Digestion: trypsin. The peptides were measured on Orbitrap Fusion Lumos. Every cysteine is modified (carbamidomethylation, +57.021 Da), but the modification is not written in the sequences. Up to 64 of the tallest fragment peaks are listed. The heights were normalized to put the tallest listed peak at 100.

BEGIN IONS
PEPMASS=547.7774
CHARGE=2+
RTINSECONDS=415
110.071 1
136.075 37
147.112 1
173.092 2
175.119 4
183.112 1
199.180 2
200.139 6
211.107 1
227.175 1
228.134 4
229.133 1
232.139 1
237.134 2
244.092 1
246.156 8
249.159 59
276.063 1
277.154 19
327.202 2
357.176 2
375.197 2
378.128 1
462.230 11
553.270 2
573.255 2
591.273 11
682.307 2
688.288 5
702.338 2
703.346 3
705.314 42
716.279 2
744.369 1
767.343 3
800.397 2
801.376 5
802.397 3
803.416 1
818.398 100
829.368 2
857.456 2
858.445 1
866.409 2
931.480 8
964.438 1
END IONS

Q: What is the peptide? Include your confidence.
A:
* YILNESEAR, 0.99

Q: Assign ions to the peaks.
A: {"imm. Y": 136.075, "y1": 175.119, "internal IL-CO": 199.180, "internal LN-CO": 200.139, "internal IL": 227.175, "internal LN": 228.134, "internal NE": 244.092, "y2": 246.156, "a2": 249.159, "b2": 277.154, "internal LNE": 357.176, "y3": 375.197, "y4": 462.230, "y5-H2O": 573.255, "y5": 591.273, "y6-NH3": 688.288, "b6-H2O": 702.338, "y6": 705.314, "y7-NH3": 801.376, "y7": 818.398, "y8": 931.480}

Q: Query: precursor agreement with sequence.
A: The calculated m/z equals 547.7775; accordingly, the error equals -0.1 ppm.